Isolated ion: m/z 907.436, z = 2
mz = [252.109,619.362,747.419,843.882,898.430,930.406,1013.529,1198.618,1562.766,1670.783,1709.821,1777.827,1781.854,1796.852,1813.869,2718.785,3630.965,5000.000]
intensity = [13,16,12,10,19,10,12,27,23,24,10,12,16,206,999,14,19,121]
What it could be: {"NHTSDFVEHQALLM[+15.9949]R": 0.90}
PTMs: oxidation on M14; Elemental formula: C77H120N24O25S; Backbone bonds with an ion: 5 of 14; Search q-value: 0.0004; Protein match: S1 motif domain-containing protein (XAT740_LOCUS39642, A0A815TBA1); Location: 682-696; Order not shown by the fragments: N1-H2, T3-V7, A11-R15
Peak annotations:
- y5, 619.362
- y6, 747.419
- y8, 1013.529
- y13, 1562.766
- b2, 252.109
- b8, 930.406
- precursor-H2O++, 898.430
- precursor, 1813.869

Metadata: The sample was sourced from Adineta vaga. Sample conditions: material: whole animal soluble protein extract. enzyme=trypsin. Instrument used: timsTOF Pro.